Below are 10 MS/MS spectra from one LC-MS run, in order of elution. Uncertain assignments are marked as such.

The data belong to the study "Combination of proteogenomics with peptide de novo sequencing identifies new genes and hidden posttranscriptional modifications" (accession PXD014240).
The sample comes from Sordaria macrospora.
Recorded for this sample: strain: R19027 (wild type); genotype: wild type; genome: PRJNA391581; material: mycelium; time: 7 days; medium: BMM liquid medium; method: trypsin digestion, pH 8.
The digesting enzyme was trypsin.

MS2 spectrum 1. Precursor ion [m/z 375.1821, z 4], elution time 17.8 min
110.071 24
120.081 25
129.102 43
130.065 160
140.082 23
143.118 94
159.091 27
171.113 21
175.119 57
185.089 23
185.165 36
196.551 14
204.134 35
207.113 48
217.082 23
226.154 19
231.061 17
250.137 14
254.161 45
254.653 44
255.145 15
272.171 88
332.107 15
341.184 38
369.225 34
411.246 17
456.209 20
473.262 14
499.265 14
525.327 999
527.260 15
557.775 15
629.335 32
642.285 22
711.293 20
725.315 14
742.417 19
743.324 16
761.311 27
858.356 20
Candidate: DPKDWTDDPRPR
P(correct): 0.99
Annotation:
110.071 24 n/a
120.081 25 n/a
129.102 43 n/a
130.065 160 n/a
140.082 23 n/a
143.118 94 n/a
159.091 27 Imm-W
171.113 21 n/a
175.119 57 y1
185.089 23 a2
185.165 36 n/a
196.551 14 n/a
204.134 35 n/a
207.113 48 n/a
217.082 23 int(TD)
226.154 19 int(PK)
231.061 17 int(DD)
250.137 14 n/a
254.161 45 y2-H2O
254.653 44 y4-NH3++
255.145 15 y2-NH3
272.171 88 y2
332.107 15 int(TDD)
341.184 38 b3
369.225 34 n/a
411.246 17 y3-NH3
456.209 20 b4
473.262 14 n/a
499.265 14 n/a
525.327 999 y4
527.260 15 int(PKDW)
557.775 15 n/a
629.335 32 n/a
642.285 22 b5
711.293 20 n/a
725.315 14 b6-H2O
742.417 19 n/a
743.324 16 b6
761.311 27 n/a
858.356 20 b7

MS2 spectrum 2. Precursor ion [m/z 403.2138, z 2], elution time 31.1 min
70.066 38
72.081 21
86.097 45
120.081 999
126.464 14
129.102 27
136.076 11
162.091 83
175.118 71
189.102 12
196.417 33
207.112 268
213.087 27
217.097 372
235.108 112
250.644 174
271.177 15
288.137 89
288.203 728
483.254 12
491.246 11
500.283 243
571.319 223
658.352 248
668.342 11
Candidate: FSAPDLR
P(correct): 0.99
Annotation:
70.066 38 Imm-P
72.081 21 n/a
86.097 45 Imm-L/I
120.081 999 Imm-F
126.464 14 n/a
129.102 27 n/a
136.076 11 n/a
162.091 83 n/a
175.118 71 y1
189.102 12 n/a
196.417 33 n/a
207.112 268 a2
213.087 27 int(PD)
217.097 372 b2-H2O
235.108 112 b2
250.644 174 y4++
271.177 15 y2-NH3
288.137 89 b3-H2O
288.203 728 y2
483.254 12 y4-NH3
491.246 11 n/a
500.283 243 y4
571.319 223 y5
658.352 248 y6
668.342 11 n/a

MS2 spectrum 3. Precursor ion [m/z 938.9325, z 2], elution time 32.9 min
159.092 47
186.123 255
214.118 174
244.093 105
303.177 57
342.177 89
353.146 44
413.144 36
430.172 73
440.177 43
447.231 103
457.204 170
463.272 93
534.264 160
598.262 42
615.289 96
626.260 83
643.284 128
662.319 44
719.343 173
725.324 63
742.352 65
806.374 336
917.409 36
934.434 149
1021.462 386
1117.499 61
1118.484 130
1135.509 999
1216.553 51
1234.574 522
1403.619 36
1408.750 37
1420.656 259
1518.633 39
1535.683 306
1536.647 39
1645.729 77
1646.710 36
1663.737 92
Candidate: NVQDWVNSQSGQSGSAGR
P(correct): 0.99
Annotation:
159.092 47 Imm-W
186.123 255 a2
214.118 174 b2
244.093 105 int(QD)
303.177 57 y3
342.177 89 b3
353.146 44 n/a
413.144 36 n/a
430.172 73 int(QDW)
440.177 43 b4-NH3
447.231 103 y5
457.204 170 b4
463.272 93 n/a
534.264 160 y6
598.262 42 n/a
615.289 96 a5
626.260 83 b5-NH3
643.284 128 b5
662.319 44 y7
719.343 173 y8
725.324 63 b6-NH3
742.352 65 b6
806.374 336 y9
917.409 36 y10-NH3
934.434 149 y10
1021.462 386 y11
1117.499 61 y12-H2O
1118.484 130 y12-NH3
1135.509 999 y12
1216.553 51 n/a
1234.574 522 y13
1403.619 36 y14-NH3
1408.750 37 n/a
1420.656 259 y14
1518.633 39 n/a
1535.683 306 y15
1536.647 39 n/a
1645.729 77 b16
1646.710 36 y16-NH3
1663.737 92 y16

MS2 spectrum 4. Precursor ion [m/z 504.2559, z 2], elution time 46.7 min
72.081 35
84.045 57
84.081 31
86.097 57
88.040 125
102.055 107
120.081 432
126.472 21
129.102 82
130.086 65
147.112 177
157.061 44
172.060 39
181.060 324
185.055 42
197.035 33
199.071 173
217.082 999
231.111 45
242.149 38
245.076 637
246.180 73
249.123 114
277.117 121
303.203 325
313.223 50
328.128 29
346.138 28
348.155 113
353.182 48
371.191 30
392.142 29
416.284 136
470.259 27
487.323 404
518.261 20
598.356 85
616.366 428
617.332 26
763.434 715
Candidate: DEFEALGVK
P(correct): 0.99
Annotation:
72.081 35 Imm-V
84.045 57 Imm-E-H2O
84.081 31 Imm-K-NH3
86.097 57 Imm-L/I
88.040 125 a1
102.055 107 Imm-E
120.081 432 Imm-F
126.472 21 n/a
129.102 82 y1-H2O
130.086 65 y1-NH3
147.112 177 y1
157.061 44 n/a
172.060 39 n/a
181.060 324 n/a
185.055 42 n/a
197.035 33 n/a
199.071 173 n/a
217.082 999 a2
231.111 45 n/a
242.149 38 int(ALG)
245.076 637 b2
246.180 73 y2
249.123 114 int(EF-CO)
277.117 121 int(EF)
303.203 325 y3
313.223 50 n/a
328.128 29 n/a
346.138 28 n/a
348.155 113 int(FEA)
353.182 48 n/a
371.191 30 int(EALG)
392.142 29 b3
416.284 136 y4
470.259 27 n/a
487.323 404 y5
518.261 20 n/a
598.356 85 y6-H2O
616.366 428 y6
617.332 26 n/a
763.434 715 y7

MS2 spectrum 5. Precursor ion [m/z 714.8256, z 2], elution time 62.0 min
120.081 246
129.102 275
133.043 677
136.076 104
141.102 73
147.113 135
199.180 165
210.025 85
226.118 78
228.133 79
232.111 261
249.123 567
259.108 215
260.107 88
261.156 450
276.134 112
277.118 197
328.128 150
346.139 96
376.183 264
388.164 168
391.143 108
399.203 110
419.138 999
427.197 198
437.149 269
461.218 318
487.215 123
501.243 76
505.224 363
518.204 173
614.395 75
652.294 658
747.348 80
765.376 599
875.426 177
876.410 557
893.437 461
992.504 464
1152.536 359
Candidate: EFC[Carbamidomethyl]VQLFEDNK
P(correct): 0.99
Annotation:
120.081 246 Imm-F
129.102 275 y1-H2O
133.043 677 Imm-C(cam)
136.076 104 n/a
141.102 73 n/a
147.113 135 y1
199.180 165 n/a
210.025 85 n/a
226.118 78 n/a
228.133 79 int(VQ)
232.111 261 int(C[Carbamidomethyl]V-CO)
249.123 567 a2
259.108 215 b2-H2O
260.107 88 int(C[Carbamidomethyl]V)
261.156 450 y2
276.134 112 n/a
277.118 197 b2
328.128 150 n/a
346.139 96 n/a
376.183 264 y3
388.164 168 int(C[Carbamidomethyl]VQ)
391.143 108 n/a
399.203 110 n/a
419.138 999 b3-H2O
427.197 198 n/a
437.149 269 b3
461.218 318 n/a
487.215 123 y4-H2O
501.243 76 n/a
505.224 363 y4
518.204 173 b4-H2O
614.395 75 n/a
652.294 658 y5
747.348 80 n/a
765.376 599 y6
875.426 177 y7-H2O
876.410 557 y7-NH3
893.437 461 y7
992.504 464 y8
1152.536 359 y9

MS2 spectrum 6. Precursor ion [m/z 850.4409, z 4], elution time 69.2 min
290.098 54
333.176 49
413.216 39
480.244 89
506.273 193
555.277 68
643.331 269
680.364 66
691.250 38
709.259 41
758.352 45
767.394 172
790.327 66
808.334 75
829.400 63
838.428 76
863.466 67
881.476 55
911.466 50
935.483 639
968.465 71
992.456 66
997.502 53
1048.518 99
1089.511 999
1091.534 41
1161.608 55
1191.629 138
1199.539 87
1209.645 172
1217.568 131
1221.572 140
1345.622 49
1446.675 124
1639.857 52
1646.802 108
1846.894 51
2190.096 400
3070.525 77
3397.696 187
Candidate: [Acetyl]-SAKPEPASTGKLPVFSISLTQQPYADHPFSR
P(correct): 0.99
Annotation:
290.098 54 n/a
333.176 49 n/a
413.216 39 n/a
480.244 89 n/a
506.273 193 y4
555.277 68 b5
643.331 269 y5
680.364 66 n/a
691.250 38 n/a
709.259 41 n/a
758.352 45 y6
767.394 172 n/a
790.327 66 n/a
808.334 75 n/a
829.400 63 y7
838.428 76 n/a
863.466 67 n/a
881.476 55 n/a
911.466 50 n/a
935.483 639 n/a
968.465 71 b10
992.456 66 y8
997.502 53 y17++
1048.518 99 n/a
1089.511 999 y9
1091.534 41 n/a
1161.608 55 n/a
1191.629 138 b12-H2O
1199.539 87 y10-H2O
1209.645 172 b12
1217.568 131 y10
1221.572 140 n/a
1345.622 49 y11
1446.675 124 y12
1639.857 52 b16
1646.802 108 y14
1846.894 51 y16
2190.096 400 y19
3070.525 77 y28
3397.696 187 n/a

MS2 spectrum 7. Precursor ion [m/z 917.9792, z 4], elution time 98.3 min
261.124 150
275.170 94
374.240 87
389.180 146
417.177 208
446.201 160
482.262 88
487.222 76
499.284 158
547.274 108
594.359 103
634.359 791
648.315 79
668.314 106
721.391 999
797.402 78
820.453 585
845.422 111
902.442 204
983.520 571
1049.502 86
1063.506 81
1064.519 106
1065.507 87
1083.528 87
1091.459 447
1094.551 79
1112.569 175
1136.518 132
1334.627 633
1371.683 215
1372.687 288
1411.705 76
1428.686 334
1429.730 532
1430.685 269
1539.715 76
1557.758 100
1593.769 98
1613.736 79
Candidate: ATINVLPENALASFTHATVGLTLPTSSGAWTSTDPK
P(correct): 0.60
Annotation:
261.124 150 n/a
275.170 94 n/a
374.240 87 n/a
389.180 146 n/a
417.177 208 n/a
446.201 160 int(AWTS)
482.262 88 b5-NH3
487.222 76 n/a
499.284 158 b5
547.274 108 y5
594.359 103 b6-H2O
634.359 791 n/a
648.315 79 y6
668.314 106 n/a
721.391 999 n/a
797.402 78 n/a
820.453 585 b8-H2O
845.422 111 n/a
902.442 204 n/a
983.520 571 n/a
1049.502 86 y10
1063.506 81 n/a
1064.519 106 n/a
1065.507 87 n/a
1083.528 87 n/a
1091.459 447 n/a
1094.551 79 n/a
1112.569 175 n/a
1136.518 132 y11
1334.627 633 y13
1371.683 215 n/a
1372.687 288 n/a
1411.705 76 n/a
1428.686 334 n/a
1429.730 532 n/a
1430.685 269 y14-NH3
1539.715 76 n/a
1557.758 100 n/a
1593.769 98 n/a
1613.736 79 n/a

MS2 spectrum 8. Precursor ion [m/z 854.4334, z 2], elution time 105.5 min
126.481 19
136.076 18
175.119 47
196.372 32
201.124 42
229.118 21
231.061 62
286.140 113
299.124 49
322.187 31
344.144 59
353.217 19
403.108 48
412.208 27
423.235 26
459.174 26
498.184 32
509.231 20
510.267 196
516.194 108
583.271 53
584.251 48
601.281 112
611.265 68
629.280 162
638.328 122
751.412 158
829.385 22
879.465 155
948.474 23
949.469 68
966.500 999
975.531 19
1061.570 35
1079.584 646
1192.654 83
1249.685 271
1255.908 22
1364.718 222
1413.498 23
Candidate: DDIDGLLSQLQSTFR
P(correct): 0.99
Annotation:
126.481 19 n/a
136.076 18 n/a
175.119 47 y1
196.372 32 n/a
201.124 42 int(LS)
229.118 21 int(DI)
231.061 62 b2
286.140 113 int(IDG)
299.124 49 n/a
322.187 31 y2
344.144 59 b3
353.217 19 n/a
403.108 48 n/a
412.208 27 n/a
423.235 26 y3
459.174 26 b4
498.184 32 b5-H2O
509.231 20 n/a
510.267 196 y4
516.194 108 b5
583.271 53 n/a
584.251 48 n/a
601.281 112 a6
611.265 68 b6-H2O
629.280 162 b6
638.328 122 y5
751.412 158 y6
829.385 22 b8
879.465 155 y7
948.474 23 n/a
949.469 68 y8-NH3
966.500 999 y8
975.531 19 n/a
1061.570 35 y9-H2O
1079.584 646 y9
1192.654 83 y10
1249.685 271 y11
1255.908 22 n/a
1364.718 222 y12
1413.498 23 n/a

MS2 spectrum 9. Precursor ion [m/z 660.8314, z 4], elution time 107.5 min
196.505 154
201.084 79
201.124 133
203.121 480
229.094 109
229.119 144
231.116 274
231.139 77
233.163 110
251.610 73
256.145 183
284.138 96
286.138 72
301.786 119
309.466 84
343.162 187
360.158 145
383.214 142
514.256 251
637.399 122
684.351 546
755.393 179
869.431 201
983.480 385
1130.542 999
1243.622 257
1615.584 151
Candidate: MVEALDPWGGLDIIFNNAGIMHAR
P(correct): 0.90
Annotation:
196.505 154 n/a
201.084 79 int(EA)
201.124 133 int(VE-CO)
203.121 480 a2
229.094 109 int(NN)
229.119 144 int(VE)
231.116 274 b2
231.139 77 n/a
233.163 110 n/a
251.610 73 n/a
256.145 183 int(PW-CO)
284.138 96 int(PW)
286.138 72 int(GLD)
301.786 119 n/a
309.466 84 n/a
343.162 187 int(GGLD)
360.158 145 b3
383.214 142 y3
514.256 251 y4
637.399 122 n/a
684.351 546 y6
755.393 179 y7
869.431 201 y8
983.480 385 y9
1130.542 999 y10
1243.622 257 y11
1615.584 151 n/a

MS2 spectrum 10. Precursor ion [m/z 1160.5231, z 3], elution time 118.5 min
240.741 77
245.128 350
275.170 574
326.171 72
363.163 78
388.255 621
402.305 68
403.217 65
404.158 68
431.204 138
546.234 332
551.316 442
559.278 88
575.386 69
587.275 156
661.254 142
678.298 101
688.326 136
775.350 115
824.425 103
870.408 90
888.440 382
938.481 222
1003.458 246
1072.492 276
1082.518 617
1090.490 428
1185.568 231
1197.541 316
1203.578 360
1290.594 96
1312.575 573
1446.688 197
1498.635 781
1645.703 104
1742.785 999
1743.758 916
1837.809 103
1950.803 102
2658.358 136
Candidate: DPIGGFTSLDSISGVC[Carbamidomethyl]MPFWDDGSNC[Carbamidomethyl]LYLAGK
P(correct): 0.98
Annotation:
240.741 77 n/a
245.128 350 int(PF)
275.170 574 y3
326.171 72 b3
363.163 78 int(GGFT)
388.255 621 y4
402.305 68 n/a
403.217 65 n/a
404.158 68 int(SGVC[Carbamidomethyl])
431.204 138 int(PFW)
546.234 332 int(PFWD)
551.316 442 y5
559.278 88 a6
575.386 69 n/a
587.275 156 b6
661.254 142 int(PFWDD)
678.298 101 n/a
688.326 136 b7
775.350 115 b8
824.425 103 y7
870.408 90 n/a
888.440 382 b9
938.481 222 y8
1003.458 246 b10
1072.492 276 b11-H2O
1082.518 617 y10
1090.490 428 b11
1185.568 231 b12-H2O
1197.541 316 y11
1203.578 360 b12
1290.594 96 b13
1312.575 573 y12
1446.688 197 b15
1498.635 781 y13
1645.703 104 y14
1742.785 999 y15
1743.758 916 n/a
1837.809 103 n/a
1950.803 102 n/a
2658.358 136 n/a